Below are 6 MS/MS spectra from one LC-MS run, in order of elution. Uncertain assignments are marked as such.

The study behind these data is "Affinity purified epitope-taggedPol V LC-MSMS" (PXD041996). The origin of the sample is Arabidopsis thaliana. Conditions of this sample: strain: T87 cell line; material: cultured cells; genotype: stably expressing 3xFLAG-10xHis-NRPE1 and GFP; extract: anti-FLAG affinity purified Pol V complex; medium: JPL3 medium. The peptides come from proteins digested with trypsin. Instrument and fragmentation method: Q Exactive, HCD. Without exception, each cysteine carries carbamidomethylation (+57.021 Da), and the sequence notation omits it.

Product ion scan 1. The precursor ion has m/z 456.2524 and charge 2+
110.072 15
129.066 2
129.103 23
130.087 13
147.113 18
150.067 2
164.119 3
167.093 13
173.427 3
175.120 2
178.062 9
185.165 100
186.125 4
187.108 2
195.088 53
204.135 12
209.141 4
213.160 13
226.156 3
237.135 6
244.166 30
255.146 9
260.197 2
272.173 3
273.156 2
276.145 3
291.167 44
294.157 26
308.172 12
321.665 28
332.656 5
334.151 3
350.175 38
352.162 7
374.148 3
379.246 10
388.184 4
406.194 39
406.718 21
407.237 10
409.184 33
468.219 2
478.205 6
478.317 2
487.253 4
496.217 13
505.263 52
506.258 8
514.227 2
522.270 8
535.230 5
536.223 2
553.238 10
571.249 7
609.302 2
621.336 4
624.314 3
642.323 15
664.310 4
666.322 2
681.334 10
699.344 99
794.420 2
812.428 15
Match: AVVHDSVGK
Probability correct: 0.60
Lower-ranked matches: AVVDHSVGK [0.10]; VAVDHSVGK [0.05]
Ions assigned for the leading candidate:
110.072 15 imm. H
129.066 2 unassigned
129.103 23 y1-H2O
130.087 13 y1-NH3
147.113 18 y1
150.067 2 unassigned
164.119 3 unassigned
167.093 13 unassigned
173.427 3 unassigned
175.120 2 unassigned
178.062 9 unassigned
185.165 100 unassigned
186.125 4 y2-H2O
187.108 2 y2-NH3
195.088 53 unassigned
204.135 12 y2
209.141 4 unassigned
213.160 13 unassigned
226.156 3 unassigned
237.135 6 unassigned
244.166 30 unassigned
255.146 9 unassigned
260.197 2 unassigned
272.173 3 unassigned
273.156 2 unassigned
276.145 3 unassigned
291.167 44 unassigned
294.157 26 unassigned
308.172 12 unassigned
321.665 28 y6²⁺
332.656 5 unassigned
334.151 3 unassigned
350.175 38 unassigned
352.162 7 unassigned
374.148 3 unassigned
379.246 10 a4
388.184 4 unassigned
406.194 39 unassigned
406.718 21 unassigned
407.237 10 b4
409.184 33 unassigned
468.219 2 unassigned
478.205 6 unassigned
478.317 2 unassigned
487.253 4 y5-H2O
496.217 13 unassigned
505.263 52 y5
506.258 8 unassigned
514.227 2 unassigned
522.270 8 b5
535.230 5 unassigned
536.223 2 unassigned
553.238 10 unassigned
571.249 7 unassigned
609.302 2 b6
621.336 4 unassigned
624.314 3 y6-H2O
642.323 15 y6
664.310 4 unassigned
666.322 2 unassigned
681.334 10 unassigned
699.344 99 unassigned
794.420 2 unassigned
812.428 15 unassigned

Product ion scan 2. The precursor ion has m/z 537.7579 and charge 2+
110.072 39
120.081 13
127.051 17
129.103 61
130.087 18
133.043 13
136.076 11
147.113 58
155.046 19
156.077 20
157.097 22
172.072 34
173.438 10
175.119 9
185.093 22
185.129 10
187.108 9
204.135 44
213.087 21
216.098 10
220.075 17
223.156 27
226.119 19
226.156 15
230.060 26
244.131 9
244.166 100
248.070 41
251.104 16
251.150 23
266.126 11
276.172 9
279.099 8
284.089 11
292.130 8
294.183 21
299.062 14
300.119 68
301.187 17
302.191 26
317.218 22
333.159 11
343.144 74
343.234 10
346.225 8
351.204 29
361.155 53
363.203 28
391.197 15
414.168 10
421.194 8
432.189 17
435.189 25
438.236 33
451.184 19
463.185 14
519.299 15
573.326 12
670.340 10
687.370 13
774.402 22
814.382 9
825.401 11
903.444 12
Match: GNESNTEVPK
Probability correct: 0.99
Ions assigned:
110.072 39 unassigned
120.081 13 unassigned
127.051 17 unassigned
129.103 61 y1-H2O
130.087 18 y1-NH3
133.043 13 unassigned
136.076 11 unassigned
147.113 58 y1
155.046 19 b2-NH3
156.077 20 unassigned
157.097 22 unassigned
172.072 34 b2
173.438 10 unassigned
175.119 9 unassigned
185.093 22 unassigned
185.129 10 unassigned
187.108 9 unassigned
204.135 44 unassigned
213.087 21 unassigned
216.098 10 unassigned
220.075 17 unassigned
223.156 27 unassigned
226.119 19 unassigned
226.156 15 y2-H2O
230.060 26 unassigned
244.131 9 unassigned
244.166 100 y2
248.070 41 unassigned
251.104 16 unassigned
251.150 23 unassigned
266.126 11 unassigned
276.172 9 unassigned
279.099 8 unassigned
284.089 11 b3-NH3
292.130 8 unassigned
294.183 21 unassigned
299.062 14 unassigned
300.119 68 unassigned
301.187 17 unassigned
302.191 26 unassigned
317.218 22 unassigned
333.159 11 unassigned
343.144 74 unassigned
343.234 10 y3
346.225 8 unassigned
351.204 29 unassigned
361.155 53 unassigned
363.203 28 unassigned
391.197 15 unassigned
414.168 10 unassigned
421.194 8 unassigned
432.189 17 unassigned
435.189 25 unassigned
438.236 33 unassigned
451.184 19 unassigned
463.185 14 unassigned
519.299 15 unassigned
573.326 12 y5
670.340 10 y6-NH3
687.370 13 y6
774.402 22 y7
814.382 9 unassigned
825.401 11 unassigned
903.444 12 y8

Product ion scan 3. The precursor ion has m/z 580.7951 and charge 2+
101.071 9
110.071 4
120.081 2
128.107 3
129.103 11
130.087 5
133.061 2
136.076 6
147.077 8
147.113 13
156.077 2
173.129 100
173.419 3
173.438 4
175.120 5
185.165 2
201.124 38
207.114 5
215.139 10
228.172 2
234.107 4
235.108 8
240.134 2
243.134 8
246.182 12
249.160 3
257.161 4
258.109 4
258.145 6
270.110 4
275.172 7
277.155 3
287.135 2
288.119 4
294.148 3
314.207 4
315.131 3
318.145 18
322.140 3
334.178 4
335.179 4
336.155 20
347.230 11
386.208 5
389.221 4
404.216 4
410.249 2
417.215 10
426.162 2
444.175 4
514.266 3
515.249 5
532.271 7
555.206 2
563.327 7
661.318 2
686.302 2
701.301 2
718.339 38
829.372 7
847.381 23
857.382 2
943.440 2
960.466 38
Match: TVLEGEQEQK
Probability correct: 0.99
Ions assigned:
101.071 9 imm. Q
110.071 4 unassigned
120.081 2 unassigned
128.107 3 unassigned
129.103 11 y1-H2O
130.087 5 y1-NH3
133.061 2 unassigned
136.076 6 unassigned
147.077 8 unassigned
147.113 13 y1
156.077 2 unassigned
173.129 100 a2
173.419 3 unassigned
173.438 4 unassigned
175.120 5 unassigned
185.165 2 unassigned
201.124 38 b2
207.114 5 unassigned
215.139 10 internal LE-CO
228.172 2 unassigned
234.107 4 unassigned
235.108 8 unassigned
240.134 2 unassigned
243.134 8 internal LE
246.182 12 unassigned
249.160 3 unassigned
257.161 4 y2-H2O
258.109 4 internal EQ
258.145 6 y2-NH3
270.110 4 unassigned
275.172 7 y2
277.155 3 unassigned
287.135 2 unassigned
288.119 4 unassigned
294.148 3 unassigned
314.207 4 b3
315.131 3 internal GEQ
318.145 18 unassigned
322.140 3 unassigned
334.178 4 unassigned
335.179 4 unassigned
336.155 20 unassigned
347.230 11 unassigned
386.208 5 y3-H2O
389.221 4 unassigned
404.216 4 y3
410.249 2 unassigned
417.215 10 unassigned
426.162 2 unassigned
444.175 4 internal EGEQ
514.266 3 y4-H2O
515.249 5 y4-NH3
532.271 7 y4
555.206 2 unassigned
563.327 7 unassigned
661.318 2 y5
686.302 2 unassigned
701.301 2 unassigned
718.339 38 y6
829.372 7 y7-H2O
847.381 23 y7
857.382 2 unassigned
943.440 2 y8-NH3
960.466 38 y8

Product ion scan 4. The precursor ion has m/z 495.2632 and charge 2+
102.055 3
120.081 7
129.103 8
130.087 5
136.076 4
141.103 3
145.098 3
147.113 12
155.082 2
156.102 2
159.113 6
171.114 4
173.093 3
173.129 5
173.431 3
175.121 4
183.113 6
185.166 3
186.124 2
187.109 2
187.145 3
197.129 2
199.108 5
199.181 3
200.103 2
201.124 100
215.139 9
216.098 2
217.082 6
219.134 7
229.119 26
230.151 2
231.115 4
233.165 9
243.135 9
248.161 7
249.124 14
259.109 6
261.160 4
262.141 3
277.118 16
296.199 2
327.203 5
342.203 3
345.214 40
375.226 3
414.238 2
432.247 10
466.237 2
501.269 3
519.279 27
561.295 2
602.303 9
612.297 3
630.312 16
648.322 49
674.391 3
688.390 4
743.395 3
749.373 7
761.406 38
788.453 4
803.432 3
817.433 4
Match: ATEAEILDK
Probability correct: 0.90
Ions assigned:
102.055 3 imm. E
120.081 7 unassigned
129.103 8 y1-H2O
130.087 5 y1-NH3
136.076 4 unassigned
141.103 3 unassigned
145.098 3 a2
147.113 12 y1
155.082 2 b2-H2O
156.102 2 unassigned
159.113 6 unassigned
171.114 4 unassigned
173.093 3 b2
173.129 5 unassigned
173.431 3 unassigned
175.121 4 unassigned
183.113 6 unassigned
185.166 3 unassigned
186.124 2 unassigned
187.109 2 unassigned
187.145 3 unassigned
197.129 2 unassigned
199.108 5 unassigned
199.181 3 unassigned
200.103 2 unassigned
201.124 100 unassigned
215.139 9 unassigned
216.098 2 unassigned
217.082 6 unassigned
219.134 7 unassigned
229.119 26 unassigned
230.151 2 unassigned
231.115 4 unassigned
233.165 9 unassigned
243.135 9 unassigned
248.161 7 unassigned
249.124 14 unassigned
259.109 6 unassigned
261.160 4 unassigned
262.141 3 y2
277.118 16 unassigned
296.199 2 unassigned
327.203 5 unassigned
342.203 3 unassigned
345.214 40 unassigned
375.226 3 y3
414.238 2 unassigned
432.247 10 unassigned
466.237 2 unassigned
501.269 3 unassigned
519.279 27 unassigned
561.295 2 unassigned
602.303 9 unassigned
612.297 3 unassigned
630.312 16 unassigned
648.322 49 unassigned
674.391 3 unassigned
688.390 4 y6
743.395 3 unassigned
749.373 7 unassigned
761.406 38 unassigned
788.453 4 unassigned
803.432 3 unassigned
817.433 4 y7

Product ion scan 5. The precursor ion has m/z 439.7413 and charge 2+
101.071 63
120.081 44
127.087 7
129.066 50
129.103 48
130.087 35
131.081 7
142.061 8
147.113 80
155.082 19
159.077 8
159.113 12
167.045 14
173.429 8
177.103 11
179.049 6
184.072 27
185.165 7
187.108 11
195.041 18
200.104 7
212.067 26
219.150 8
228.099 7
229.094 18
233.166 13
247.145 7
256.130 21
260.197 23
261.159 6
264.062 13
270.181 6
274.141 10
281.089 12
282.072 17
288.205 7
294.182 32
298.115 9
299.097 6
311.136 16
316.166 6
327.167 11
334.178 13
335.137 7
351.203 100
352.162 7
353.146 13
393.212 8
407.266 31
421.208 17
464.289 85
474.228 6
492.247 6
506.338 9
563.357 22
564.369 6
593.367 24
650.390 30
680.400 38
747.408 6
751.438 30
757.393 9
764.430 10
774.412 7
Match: NNSVIGFK
Probability correct: 0.99
Ions assigned:
101.071 63 unassigned
120.081 44 imm. F
127.087 7 unassigned
129.066 50 unassigned
129.103 48 y1-H2O
130.087 35 y1-NH3
131.081 7 unassigned
142.061 8 unassigned
147.113 80 y1
155.082 19 unassigned
159.077 8 unassigned
159.113 12 internal SV-CO
167.045 14 unassigned
173.429 8 unassigned
177.103 11 unassigned
179.049 6 unassigned
184.072 27 unassigned
185.165 7 unassigned
187.108 11 internal SV
195.041 18 unassigned
200.104 7 unassigned
212.067 26 b2-NH3
219.150 8 unassigned
228.099 7 unassigned
229.094 18 b2
233.166 13 unassigned
247.145 7 unassigned
256.130 21 unassigned
260.197 23 unassigned
261.159 6 unassigned
264.062 13 unassigned
270.181 6 internal VIG
274.141 10 unassigned
281.089 12 unassigned
282.072 17 unassigned
288.205 7 unassigned
294.182 32 y2
298.115 9 b3-H2O
299.097 6 b3-NH3
311.136 16 unassigned
316.166 6 unassigned
327.167 11 unassigned
334.178 13 y3-NH3
335.137 7 unassigned
351.203 100 y3
352.162 7 unassigned
353.146 13 unassigned
393.212 8 unassigned
407.266 31 unassigned
421.208 17 unassigned
464.289 85 y4
474.228 6 unassigned
492.247 6 unassigned
506.338 9 unassigned
563.357 22 y5
564.369 6 unassigned
593.367 24 unassigned
650.390 30 y6
680.400 38 unassigned
747.408 6 y7-NH3
751.438 30 unassigned
757.393 9 unassigned
764.430 10 y7
774.412 7 unassigned

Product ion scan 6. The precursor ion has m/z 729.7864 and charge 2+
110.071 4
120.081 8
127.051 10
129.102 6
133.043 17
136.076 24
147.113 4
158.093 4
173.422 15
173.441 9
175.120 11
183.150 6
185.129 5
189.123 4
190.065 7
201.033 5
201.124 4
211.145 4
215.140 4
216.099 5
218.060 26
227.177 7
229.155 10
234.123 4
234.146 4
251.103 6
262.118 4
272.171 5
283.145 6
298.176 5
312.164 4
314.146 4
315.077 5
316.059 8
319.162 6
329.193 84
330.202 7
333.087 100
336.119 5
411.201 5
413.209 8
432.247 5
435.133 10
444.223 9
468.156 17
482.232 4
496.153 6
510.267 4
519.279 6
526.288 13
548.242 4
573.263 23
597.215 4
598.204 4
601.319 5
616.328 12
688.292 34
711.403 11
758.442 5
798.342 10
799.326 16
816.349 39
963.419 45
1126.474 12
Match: CGDYFQDEDGPR
Probability correct: 0.99
Ions assigned:
110.071 4 unassigned
120.081 8 imm. F
127.051 10 unassigned
129.102 6 unassigned
133.043 17 a1
136.076 24 imm. Y
147.113 4 unassigned
158.093 4 y1-NH3
173.422 15 unassigned
173.441 9 unassigned
175.120 11 y1
183.150 6 unassigned
185.129 5 unassigned
189.123 4 unassigned
190.065 7 a2
201.033 5 unassigned
201.124 4 unassigned
211.145 4 unassigned
215.140 4 unassigned
216.099 5 unassigned
218.060 26 b2
227.177 7 unassigned
229.155 10 unassigned
234.123 4 unassigned
234.146 4 unassigned
251.103 6 unassigned
262.118 4 unassigned
272.171 5 y2
283.145 6 unassigned
298.176 5 unassigned
312.164 4 y3-NH3
314.146 4 unassigned
315.077 5 b3-H2O
316.059 8 unassigned
319.162 6 unassigned
329.193 84 y3
330.202 7 unassigned
333.087 100 b3
336.119 5 internal GDY
411.201 5 unassigned
413.209 8 unassigned
432.247 5 unassigned
435.133 10 unassigned
444.223 9 y4
468.156 17 a4
482.232 4 unassigned
496.153 6 b4
510.267 4 unassigned
519.279 6 unassigned
526.288 13 unassigned
548.242 4 unassigned
573.263 23 y5
597.215 4 unassigned
598.204 4 unassigned
601.319 5 unassigned
616.328 12 unassigned
688.292 34 y6
711.403 11 unassigned
758.442 5 unassigned
798.342 10 y7-H2O
799.326 16 y7-NH3
816.349 39 y7
963.419 45 y8
1126.474 12 y9